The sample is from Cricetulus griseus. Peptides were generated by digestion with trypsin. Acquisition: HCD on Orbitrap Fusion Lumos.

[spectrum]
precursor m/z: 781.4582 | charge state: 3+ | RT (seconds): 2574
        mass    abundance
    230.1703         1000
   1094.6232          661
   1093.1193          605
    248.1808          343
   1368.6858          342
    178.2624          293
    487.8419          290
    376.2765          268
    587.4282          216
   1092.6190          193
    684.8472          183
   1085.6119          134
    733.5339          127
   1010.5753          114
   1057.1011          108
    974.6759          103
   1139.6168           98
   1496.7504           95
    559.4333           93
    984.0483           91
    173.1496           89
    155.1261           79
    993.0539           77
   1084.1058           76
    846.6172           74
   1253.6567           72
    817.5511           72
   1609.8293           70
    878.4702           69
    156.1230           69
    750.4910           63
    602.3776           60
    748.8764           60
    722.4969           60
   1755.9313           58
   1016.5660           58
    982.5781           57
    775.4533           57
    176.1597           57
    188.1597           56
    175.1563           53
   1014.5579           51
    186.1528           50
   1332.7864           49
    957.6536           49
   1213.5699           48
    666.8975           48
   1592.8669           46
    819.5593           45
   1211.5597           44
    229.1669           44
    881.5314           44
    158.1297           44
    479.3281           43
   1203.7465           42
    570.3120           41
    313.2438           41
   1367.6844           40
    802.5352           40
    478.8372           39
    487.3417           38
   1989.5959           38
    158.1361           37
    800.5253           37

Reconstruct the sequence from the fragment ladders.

Precursor m/z 781.4582 at 3+ works out to 2341.353 Da neutral mass.

y fragments, read from the C-terminus, starting with one water and one proton (19.018):
y1 376.2765: +357.2587 = K(+229.16)
y2 733.5339: +357.2574 = K(+229.16)
y3 846.6172: +113.0833 = L/I
y4 974.6759: +128.0587 = Q
y6 1203.7465: +229.0706 = a gap that may be D + N (this step gives no order)
y7 1332.7864: +129.0399 = E
y9 1592.8669: +260.0805 = a gap that may be E + M (this step gives no order)
y10 1755.9313: +163.0644 = Y
From the last y ion to the intact peptide (MH+): 586.43 = K(+229.16) with the terminal +229.16

Starting from a proton (1.007), the b series reads from the N-terminus:
b1 587.4282: +586.4209 = K(+229.16) with the terminal +229.16
b2 750.4910: +163.0628 = Y
b3 881.5314: +131.0404 = M
b4 1010.5753: +129.0439 = E
b5 1139.6168: +129.0415 = E
b6 1253.6567: +114.0399 = N
b7 1368.6858: +115.0291 = D
b8 1496.7504: +128.0646 = Q
b9 1609.8293: +113.0789 = L/I
Subtracting water and the last b ion from MH+: 714.52 = perhaps K(+229.16) + K(+229.16)

The matched peptide reads [TMT6plex]-K[TMT6plex]YMEENDQLK[TMT6plex]K[TMT6plex] and has a calculated mass of 2341.349 Da. Note that the steps do not separate L from I.

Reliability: 0.99
Labelled peaks: 230.17 -> cleaved tag, 376.28 -> y1, 479.33 -> y4-NH3^2, 487.84 -> y4^2, 559.43 -> a1, 570.31 -> b5^2, 587.43 -> b1, 602.38 -> y6^2, 666.90 -> y7^2, 684.85 -> b7^2, 722.50 -> a2, 733.53 -> y2, 748.88 -> b8^2, 750.49 -> b2, 775.45 -> precursor-H2O^3, 846.62 -> y3, 878.47 -> y10^2, 881.53 -> b3, 957.65 -> y4-NH3, 974.68 -> y4, 982.58 -> a4, 984.05 -> b10^2, 1010.58 -> b4, 1139.62 -> b5, 1203.75 -> y6, 1253.66 -> b6, 1332.79 -> y7, 1368.69 -> b7, 1496.75 -> b8, 1592.87 -> y9, 1609.83 -> b9, 1755.93 -> y10